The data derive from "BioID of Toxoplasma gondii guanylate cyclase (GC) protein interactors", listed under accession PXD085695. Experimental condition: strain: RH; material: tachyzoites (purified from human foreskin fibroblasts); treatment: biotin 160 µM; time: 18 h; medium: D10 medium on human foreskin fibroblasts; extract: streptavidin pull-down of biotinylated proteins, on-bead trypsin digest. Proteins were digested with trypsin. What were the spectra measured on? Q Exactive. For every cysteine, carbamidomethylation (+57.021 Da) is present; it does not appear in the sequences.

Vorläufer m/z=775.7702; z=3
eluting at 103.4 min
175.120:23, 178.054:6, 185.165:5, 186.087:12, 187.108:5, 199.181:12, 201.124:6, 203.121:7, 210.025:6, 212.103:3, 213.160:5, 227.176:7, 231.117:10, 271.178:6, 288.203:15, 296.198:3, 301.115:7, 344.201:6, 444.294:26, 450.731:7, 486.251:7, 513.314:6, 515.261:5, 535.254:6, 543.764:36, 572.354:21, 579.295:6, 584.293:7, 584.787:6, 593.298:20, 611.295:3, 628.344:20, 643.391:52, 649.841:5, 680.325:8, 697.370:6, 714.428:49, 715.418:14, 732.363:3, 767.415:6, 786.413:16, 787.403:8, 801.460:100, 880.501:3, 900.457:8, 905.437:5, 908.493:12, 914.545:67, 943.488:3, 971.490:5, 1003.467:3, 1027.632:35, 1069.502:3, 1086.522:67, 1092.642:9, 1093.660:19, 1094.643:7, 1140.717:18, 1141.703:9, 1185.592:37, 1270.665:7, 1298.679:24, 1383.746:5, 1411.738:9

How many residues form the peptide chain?
Its length is 23 residues.

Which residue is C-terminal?
The residue is arginine (R).

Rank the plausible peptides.
  IRGSVDSANADVLLLSAAQGVLR (prob. 0.99)

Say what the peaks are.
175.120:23 y1, 178.054:6 none, 185.165:5 internal VL-CO, 186.087:12 internal AN, 187.108:5 internal SV, 199.181:12 internal LL-CO, 201.124:6 internal LS, 203.121:7 none, 210.025:6 none, 212.103:3 none, 213.160:5 internal VL, 227.176:7 internal LL, 231.117:10 none, 271.178:6 y2-NH3, 288.203:15 y2, 296.198:3 none, 301.115:7 internal NAD, 344.201:6 none, 444.294:26 y4, 450.731:7 b9²⁺, 486.251:7 b10²⁺, 513.314:6 b5, 515.261:5 none, 535.254:6 b11-NH3²⁺, 543.764:36 b11²⁺, 572.354:21 y5, 579.295:6 none, 584.293:7 b12-H2O²⁺, 584.787:6 b12-NH3²⁺, 593.298:20 b12²⁺, 611.295:3 none, 628.344:20 b6, 643.391:52 y6, 649.841:5 b13²⁺, 680.325:8 none, 697.370:6 b7-H2O, 714.428:49 y7, 715.418:14 none, 732.363:3 none, 767.415:6 none, 786.413:16 b8, 787.403:8 none, 801.460:100 y8, 880.501:3 none, 900.457:8 b9, 905.437:5 none, 908.493:12 none, 914.545:67 y9, 943.488:3 none, 971.490:5 b10, 1003.467:3 none, 1027.632:35 y10, 1069.502:3 b11-NH3, 1086.522:67 b11, 1092.642:9 none, 1093.660:19 none, 1094.643:7 none, 1140.717:18 y11, 1141.703:9 none, 1185.592:37 b12, 1270.665:7 none, 1298.679:24 b13, 1383.746:5 none, 1411.738:9 none

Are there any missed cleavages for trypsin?
1 left uncut: after R2.

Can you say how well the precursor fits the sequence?
The computed m/z is 775.7677; the error is therefore +3.2 ppm.